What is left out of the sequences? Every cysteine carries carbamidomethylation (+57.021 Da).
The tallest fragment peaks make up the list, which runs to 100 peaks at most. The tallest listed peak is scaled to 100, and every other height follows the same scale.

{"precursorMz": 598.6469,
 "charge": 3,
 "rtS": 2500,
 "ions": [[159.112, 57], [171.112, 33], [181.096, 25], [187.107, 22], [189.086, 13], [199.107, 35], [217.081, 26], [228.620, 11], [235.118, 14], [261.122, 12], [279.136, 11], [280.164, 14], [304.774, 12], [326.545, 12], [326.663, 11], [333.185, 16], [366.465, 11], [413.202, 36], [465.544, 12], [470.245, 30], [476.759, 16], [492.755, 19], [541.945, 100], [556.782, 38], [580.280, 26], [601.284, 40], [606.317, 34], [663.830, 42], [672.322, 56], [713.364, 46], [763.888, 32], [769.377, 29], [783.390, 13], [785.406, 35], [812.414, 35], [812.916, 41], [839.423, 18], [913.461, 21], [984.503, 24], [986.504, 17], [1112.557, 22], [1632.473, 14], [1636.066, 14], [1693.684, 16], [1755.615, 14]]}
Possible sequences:
* GIPTVDVGAAQLAMHSAR, probability 0.99
PTMs: none
Theoretical neutral mass: 1792.9254 Da
Precursor error: -3.6 ppm
Matched intensity: 65%
Cleavages seen: 13 of 17
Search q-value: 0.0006
Protein's organism: Mycolicibacterium smegmatis
Peptide ends: one end was not made by the enzyme
Peak identities: b2 at 171.112, internal PT-H2O at 181.096, internal PT at 199.107, y3 at 333.185, internal PTVD at 413.202, y4 at 470.245, y9^2 at 492.755, y16^3 at 541.945, y11^2 at 556.782, y5 at 601.284, y12^2 at 606.317, y13^2 at 663.830, y6 at 672.322, y14^2 at 713.364, y15^2 at 763.888, y7 at 785.406, y16^2 at 812.414, y16^2 iso1 at 812.916, y8 at 913.461, y9 at 984.503, y11 at 1112.557

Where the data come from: This sample is of Mycolicibacterium smegmatis origin. FLAG pull-downs were used to find interaction partners of the essential transcription factor CarD and of ApeB in Mycobacterium smegmatis. Eluates from CarD-FLAG, ApeB-FLAG and untagged wild-type strains were analysed at exponential and stationary growth phase, one run each. Recorded for this sample: material: cells; genotype: ApeB-FLAG; treatment: anhydrotetracycline induction; dose: 10 ng/mL anhydrotetracycline; time: stationary phase (24 h); medium: Middlebrook 7H9 with 0.2% glycerol and 0.05% Tween 80; extract: anti-FLAG immunoprecipitation eluate. The protein sample was treated with trypsin for digestion. Acquisition: HCD on Orbitrap Fusion Lumos.